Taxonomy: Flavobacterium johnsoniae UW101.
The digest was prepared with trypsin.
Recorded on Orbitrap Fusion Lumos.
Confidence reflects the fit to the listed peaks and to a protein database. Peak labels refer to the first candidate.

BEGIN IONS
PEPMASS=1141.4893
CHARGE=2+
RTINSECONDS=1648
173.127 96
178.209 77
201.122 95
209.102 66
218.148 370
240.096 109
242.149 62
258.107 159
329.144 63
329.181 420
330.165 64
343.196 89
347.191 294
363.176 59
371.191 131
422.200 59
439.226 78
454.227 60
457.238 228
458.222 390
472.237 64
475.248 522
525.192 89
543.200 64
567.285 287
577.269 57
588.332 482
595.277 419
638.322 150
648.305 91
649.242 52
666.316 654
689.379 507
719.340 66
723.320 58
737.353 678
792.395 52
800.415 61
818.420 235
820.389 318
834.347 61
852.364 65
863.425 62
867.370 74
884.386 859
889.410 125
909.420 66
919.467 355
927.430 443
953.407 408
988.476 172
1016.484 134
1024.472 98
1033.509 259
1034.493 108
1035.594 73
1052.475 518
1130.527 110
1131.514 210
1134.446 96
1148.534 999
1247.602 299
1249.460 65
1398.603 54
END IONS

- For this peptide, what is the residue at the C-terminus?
  Lysine [K].

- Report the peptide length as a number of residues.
  20 residues in total.

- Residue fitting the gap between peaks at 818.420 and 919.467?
  The step is 101.047; threonine (T) has residue mass 101.048 and matches it.

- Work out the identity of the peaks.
  173.127 is a2, 201.122 is b2, 209.102 is internal HA, 218.148 is y2, 240.096 is internal EQ-H2O, 242.149 is internal LQ, 258.107 is internal EQ, 329.144 is internal VDN, 329.181 is y3-H2O, 330.165 is b3, 343.196 is internal TLQ, 347.191 is y3, 371.191 is internal LEQ, 457.238 is y4-H2O, 458.222 is b4, 472.237 is internal ETLQ, 475.248 is y4, 567.285 is a5, 577.269 is b5-H2O, 588.332 is y5, 595.277 is b5, 638.322 is a6, 648.305 is b6-H2O, 666.316 is b6, 689.379 is y6, 719.340 is b7-H2O, 737.353 is b7, 800.415 is y7-H2O, 818.420 is y7, 820.389 is b8-CH4SO, 884.386 is b8, 919.467 is y8, 1016.484 is y9-NH3, 1033.509 is y9, 1130.527 is y10-H2O, 1131.514 is y10-NH3, 1134.446 is b10, 1148.534 is y10, 1247.602 is y11, 1398.603 is y12

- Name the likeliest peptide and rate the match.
    SLEQHAAM(+15.99)C(+47.98)VDNTETLQEAK (highly likely)

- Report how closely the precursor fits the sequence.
  Referenced to the computed m/z of 1141.4992, the error is -8.7 ppm.

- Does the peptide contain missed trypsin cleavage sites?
  Zero missed sites.